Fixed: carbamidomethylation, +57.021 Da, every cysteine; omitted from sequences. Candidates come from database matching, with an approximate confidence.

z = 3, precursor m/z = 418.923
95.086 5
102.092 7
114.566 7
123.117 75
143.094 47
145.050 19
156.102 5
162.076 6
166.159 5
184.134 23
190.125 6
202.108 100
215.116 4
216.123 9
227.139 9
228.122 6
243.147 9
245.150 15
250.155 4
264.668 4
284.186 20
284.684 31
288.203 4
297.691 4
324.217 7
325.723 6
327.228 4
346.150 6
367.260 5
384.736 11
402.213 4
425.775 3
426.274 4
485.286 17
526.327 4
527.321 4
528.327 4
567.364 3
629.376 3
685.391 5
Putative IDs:
- KLADVVNNILR (90%)
Bonds covered: 3 of 10
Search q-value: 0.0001
Protein: Uncharacterized protein (Esi_0136_0031, D7FJR1)
Organism: Ectocarpus siliculosus
Measured neutral mass: 1253.747 Da
Order not fixed by the main ion series: K1-V5, N7-I9, L10-R11
Ion assignments:
288.203: y2
527.321: b5
629.376: y5

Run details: Origin (species): Ectocarpus siliculosus. Sample details: strain: Ec32; material: histones from isolated nuclei; extract: acid-extracted histones, SDS-PAGE gel band, protease digest. The proteins had been digested by trypsin. Instrument used: Q Exactive HF-X. Fragmentation used: HCD.